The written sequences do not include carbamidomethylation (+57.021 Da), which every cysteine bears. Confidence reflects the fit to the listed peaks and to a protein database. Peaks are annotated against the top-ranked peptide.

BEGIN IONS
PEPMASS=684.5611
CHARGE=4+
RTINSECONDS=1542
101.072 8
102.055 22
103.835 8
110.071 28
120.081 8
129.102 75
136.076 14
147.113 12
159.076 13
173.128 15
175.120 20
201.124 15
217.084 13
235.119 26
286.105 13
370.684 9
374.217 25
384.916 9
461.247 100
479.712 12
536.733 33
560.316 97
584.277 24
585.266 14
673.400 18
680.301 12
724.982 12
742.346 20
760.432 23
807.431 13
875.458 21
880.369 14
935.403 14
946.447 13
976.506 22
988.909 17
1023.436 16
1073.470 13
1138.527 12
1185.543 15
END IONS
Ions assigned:
101.072	immonium Q
102.055	immonium E
110.071	immonium H
159.076	internal SA
173.128	internal SL-CO
175.120	y1
201.124	internal SL
217.084	internal DT
235.119	b2
374.217	y3
461.247	y4
479.712	b10(2+)
536.733	b11(2+)
560.316	y5
673.400	y6
680.301	parent-NH3(4+)
760.432	y7
875.458	y8
880.369	b17(2+)
976.506	y9
1185.543	b12
Peptide: HPHAGGGSQENLDNDTETDSLVSAQR
How sure: highly likely, 90%
Modifications: none
Chemical formula: C109H171N37O46
Precursor mass error: -0.9 ppm
Matched intensity: 64%
Bond coverage: 12 of 25
Source protein: Segment polarity protein dishevelled homolog DVL-3 (DVL3, Q92997)
Organism: Homo sapiens
Observed mass: 2734.215 Da
Order not shown by the fragments: H1-P2, H3-E10, D13-E17, A24-Q25

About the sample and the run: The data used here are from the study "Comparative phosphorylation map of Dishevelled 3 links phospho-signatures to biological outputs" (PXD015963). The analysed material came from Homo sapiens. Experimental condition: strain: HEK293T; material: cells, anti-FLAG immunoprecipitate (DVL3 gel band); genotype: FLAG-DVL3 overexpression; treatment: PLK1 co-expression; extract: TiO2 phosphopeptide enrichment. Digestion protease: trypsin. The peptide ions were fragmented by HCD; the mass spectrometer was LTQ Orbitrap Elite.